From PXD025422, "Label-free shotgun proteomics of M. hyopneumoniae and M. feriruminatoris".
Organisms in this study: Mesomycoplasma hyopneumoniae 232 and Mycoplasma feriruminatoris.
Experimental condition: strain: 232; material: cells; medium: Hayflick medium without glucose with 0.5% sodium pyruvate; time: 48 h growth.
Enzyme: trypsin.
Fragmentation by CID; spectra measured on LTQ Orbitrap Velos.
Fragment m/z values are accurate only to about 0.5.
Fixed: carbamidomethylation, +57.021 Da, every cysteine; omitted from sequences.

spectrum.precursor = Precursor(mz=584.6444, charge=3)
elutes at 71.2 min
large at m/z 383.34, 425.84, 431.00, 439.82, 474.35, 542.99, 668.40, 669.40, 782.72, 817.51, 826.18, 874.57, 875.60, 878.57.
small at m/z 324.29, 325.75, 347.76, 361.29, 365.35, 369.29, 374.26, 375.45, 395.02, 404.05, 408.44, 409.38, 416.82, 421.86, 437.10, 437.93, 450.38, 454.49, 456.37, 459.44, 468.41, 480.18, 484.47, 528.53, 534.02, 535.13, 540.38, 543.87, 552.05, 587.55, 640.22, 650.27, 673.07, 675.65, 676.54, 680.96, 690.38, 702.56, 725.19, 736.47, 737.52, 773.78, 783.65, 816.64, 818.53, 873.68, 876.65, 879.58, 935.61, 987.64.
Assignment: TSDVHGAPLGN[Deamidated]DILTLK [98%]
Elemental formula: C76H126N20O27; Monoisotopic mass: 1750.9101 Da; Matched intensity: 72%; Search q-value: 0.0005; From protein: transketolase (tktA, Q600M4); Position in protein: 251-267; Protein's organism: Mesomycoplasma hyopneumoniae; Observed mass: 1750.911 Da
Identified fragments:
361.29 y3
374.26 b8-H2O^2
383.34 b8^2
409.38 y7^2
431.00 b9-H2O^2
437.93 y8^2
439.82 b9^2
456.37 y4-H2O
459.44 b10-H2O^2
468.41 b10^2
474.35 y4
540.38 b5
542.99 y10^2
587.55 y5
668.40 b7
669.40 b7 13C
702.56 y6
782.72 y15^2
817.51 y7
818.53 y7 13C
826.18 y16^2
874.57 y8
875.60 y8 13C
878.57 b9
879.58 b9 13C
935.61 b10
987.64 y9